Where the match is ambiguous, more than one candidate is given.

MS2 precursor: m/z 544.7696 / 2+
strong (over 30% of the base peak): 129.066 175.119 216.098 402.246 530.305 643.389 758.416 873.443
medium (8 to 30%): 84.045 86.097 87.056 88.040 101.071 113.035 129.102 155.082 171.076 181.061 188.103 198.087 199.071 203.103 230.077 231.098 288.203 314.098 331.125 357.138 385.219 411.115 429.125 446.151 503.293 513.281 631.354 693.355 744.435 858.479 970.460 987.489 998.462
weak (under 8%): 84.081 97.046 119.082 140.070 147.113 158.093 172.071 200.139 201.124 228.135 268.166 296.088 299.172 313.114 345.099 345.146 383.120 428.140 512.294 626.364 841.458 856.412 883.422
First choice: TNDDLQNIR
Reliability: almost certain
Elemental formula: C43H73N15O18
Error: -1.1 ppm
Share of listed intensity explained: 70%
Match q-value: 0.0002
Protein's organism: Segatella baroniae
Neutral mass: 1087.525 Da
Peak assignments: 84.045 [immonium Q-NH3] | 86.097 [immonium L/I] | 87.056 [immonium N] | 88.040 [immonium D] | 101.071 [immonium Q] | 158.093 [y1-NH3] | 175.119 [y1] | 188.103 [a2] | 198.087 [b2-H2O] | 199.071 [b2-NH3] | 200.139 [internal NI-CO] | 216.098 [b2] | 228.135 [internal NI] | 230.077 [internal ND] | 288.203 [y2] | 313.114 [b3-H2O] | 314.098 [b3-NH3] | 331.125 [b3] | 385.219 [y3-NH3] | 402.246 [y3] | 428.140 [b4-H2O] | 429.125 [b4-NH3] | 446.151 [b4] | 512.294 [y4-H2O] | 513.281 [y4-NH3] | 530.305 [y4] | 626.364 [y5-NH3] | 643.389 [y5] | 758.416 [y6] | 856.412 [y7-NH3] | 873.443 [y7] | 970.460 [y8-NH3] | 987.489 [y8]
Further peaks fit a co-eluting peptide: TENLQTNLR [z=2] - 231.098 [b2] | 503.293 [y4] | 631.354 [y5] | 744.435 [y6] | 858.479 [y7]

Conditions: The analysed material came from Segatella baroniae B14. Enzyme used for proteolysis: trypsin. Spectra from Q Exactive HF, fragmentation method HCD.